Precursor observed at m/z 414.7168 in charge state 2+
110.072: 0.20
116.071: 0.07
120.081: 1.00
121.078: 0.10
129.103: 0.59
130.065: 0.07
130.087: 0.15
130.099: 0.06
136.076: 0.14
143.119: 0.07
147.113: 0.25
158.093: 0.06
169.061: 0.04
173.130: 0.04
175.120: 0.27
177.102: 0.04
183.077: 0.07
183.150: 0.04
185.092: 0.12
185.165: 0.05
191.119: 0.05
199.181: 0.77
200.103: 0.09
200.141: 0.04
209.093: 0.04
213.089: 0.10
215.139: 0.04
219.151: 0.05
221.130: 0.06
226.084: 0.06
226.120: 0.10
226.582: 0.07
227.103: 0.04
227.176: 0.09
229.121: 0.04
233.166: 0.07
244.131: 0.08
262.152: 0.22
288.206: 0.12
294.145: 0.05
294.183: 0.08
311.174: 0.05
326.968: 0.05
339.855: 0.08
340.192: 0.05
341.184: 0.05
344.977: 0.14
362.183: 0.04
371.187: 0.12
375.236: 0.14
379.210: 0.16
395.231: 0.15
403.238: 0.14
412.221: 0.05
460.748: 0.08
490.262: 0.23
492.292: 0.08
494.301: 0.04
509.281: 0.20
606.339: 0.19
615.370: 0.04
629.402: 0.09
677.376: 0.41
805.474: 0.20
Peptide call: [-17.0265]-QNIDISR
Probability: 90%
Also possible: none close
Mods: cyclisation to pyroglutamate on the N-terminus
Molecular formula: C34H57N11O13
Calculated mass: 827.4137 Da
Precursor mass error: +6.4 ppm
Intensity explained: 12%
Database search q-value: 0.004
Assignments: 158.093 (y(1)-NH3); 175.120 (y(1)); 226.084 (b(2)); 262.152 (y(2)); 311.174 (a(3)); 375.236 (y(3)); 490.262 (y(4))
Probable co-eluting peptide: LIPDKANLGFR, 3+, precursor 415.24. Ions: 227.176 (b(2)); 379.210 (y(3)); 492.292 (y(4)); 606.339 (y(5)); 677.376 (y(6)); 805.474 (y(7))

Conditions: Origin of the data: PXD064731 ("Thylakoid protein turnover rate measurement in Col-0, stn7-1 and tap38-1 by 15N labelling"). Sampled organism(s): Arabidopsis thaliana. Recorded for this sample: strain: Col-0; genotype: wild type; treatment: 15N metabolic labelling. Digestion enzyme: trypsin. The spectra come from Orbitrap Exploris 240, and fragmentation was by HCD.